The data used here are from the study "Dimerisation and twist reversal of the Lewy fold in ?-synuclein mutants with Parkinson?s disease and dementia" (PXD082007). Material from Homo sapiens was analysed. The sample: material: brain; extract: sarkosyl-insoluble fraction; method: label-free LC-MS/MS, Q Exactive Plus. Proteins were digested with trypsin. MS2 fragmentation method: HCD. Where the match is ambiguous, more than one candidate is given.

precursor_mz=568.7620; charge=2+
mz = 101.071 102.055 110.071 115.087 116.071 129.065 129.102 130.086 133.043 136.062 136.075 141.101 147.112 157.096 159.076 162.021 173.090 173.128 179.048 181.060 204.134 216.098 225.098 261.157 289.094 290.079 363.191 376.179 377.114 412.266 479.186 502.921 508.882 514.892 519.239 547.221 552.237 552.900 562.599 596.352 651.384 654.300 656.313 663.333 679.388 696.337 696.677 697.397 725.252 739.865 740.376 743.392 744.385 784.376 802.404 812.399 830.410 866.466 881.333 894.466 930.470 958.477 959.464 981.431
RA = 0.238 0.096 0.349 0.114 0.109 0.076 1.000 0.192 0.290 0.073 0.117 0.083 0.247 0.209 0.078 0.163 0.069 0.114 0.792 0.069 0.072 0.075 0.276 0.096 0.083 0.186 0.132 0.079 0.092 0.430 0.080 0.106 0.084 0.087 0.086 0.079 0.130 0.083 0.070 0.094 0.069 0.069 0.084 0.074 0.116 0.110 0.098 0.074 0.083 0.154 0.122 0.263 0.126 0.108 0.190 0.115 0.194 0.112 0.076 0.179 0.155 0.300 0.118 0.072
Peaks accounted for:
101.071: imm(Q)
129.102: a2
133.043: imm(C(cam))
157.096: b2
179.048: y1
289.094: y2-H2O
290.079: y2-NH3
363.191: b7-H2O++
377.114: y3-NH3
412.266: b4
547.221: internal-PSM(+15.99)SQ
596.352: b6
679.388: b7-CH4SO
725.252: y6
743.392: b7
812.399: b8-H2O
830.410: b8
958.477: b9
Proposed sequence: GVVRPSM(+15.99)SQC(+57.02)
Reliability: probable, 95%
Other possibilities: -
PTMs: oxidation on M7 and carbamidomethylation on C10
Molecular formula: C44H77N15O16S2
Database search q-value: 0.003
Source protein: IQ motif and SEC7 domain-containing protein 1 (IQSEC1, Q6DN90)
Location: 881-890
Organism: Homo sapiens
Observed mass: 1135.509 Da
Cleavage: one end was not made by the enzyme
Stretches of unproven order: G1-V2, V3-R4, P5-S6